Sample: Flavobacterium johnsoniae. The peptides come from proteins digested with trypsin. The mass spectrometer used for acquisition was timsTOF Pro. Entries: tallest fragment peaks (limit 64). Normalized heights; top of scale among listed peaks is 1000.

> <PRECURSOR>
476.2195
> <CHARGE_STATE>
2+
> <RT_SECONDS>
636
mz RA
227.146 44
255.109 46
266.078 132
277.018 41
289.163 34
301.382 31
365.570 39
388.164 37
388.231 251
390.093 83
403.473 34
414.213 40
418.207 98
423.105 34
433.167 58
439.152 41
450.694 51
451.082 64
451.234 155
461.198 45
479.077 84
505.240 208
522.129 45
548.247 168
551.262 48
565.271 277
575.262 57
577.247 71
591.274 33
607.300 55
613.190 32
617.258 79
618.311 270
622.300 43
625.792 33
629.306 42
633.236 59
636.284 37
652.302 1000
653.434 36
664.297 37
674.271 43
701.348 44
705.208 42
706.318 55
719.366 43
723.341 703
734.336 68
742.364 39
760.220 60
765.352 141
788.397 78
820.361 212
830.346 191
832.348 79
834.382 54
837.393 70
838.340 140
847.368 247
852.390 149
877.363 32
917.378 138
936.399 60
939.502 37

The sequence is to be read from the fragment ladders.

Charge 2+ and m/z 476.2195 put the neutral mass of the precursor at 950.424 Da.

The y ions, taken from the C-terminus, build up from water plus a proton (19.018):
y(n) 451.234: +432.216 = an unresolved gap
y(n) 565.271: +114.037 = N
y(n) 652.302: +87.031 = S
y(n) 723.341: +71.039 = A
y(n) 837.393: +114.052 = N
Step from the last y ion to MH+: 114.04 = N

Putting the steps together: NNASN[gap 432.216]. This is not a full sequence.

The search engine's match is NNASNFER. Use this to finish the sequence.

The gap of 432.216 is FER, calculated 432.212.
Calculated mass 950.421 Da; observed 950.424 Da.

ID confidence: almost certain, 99%
Fragment matches:
- y3, 451.234
- y4, 565.271
- y5, 652.302
- y6, 723.341
- y7, 837.393
- y4-NH3, 548.247
- y6-NH3, 706.318
- y7-NH3, 820.361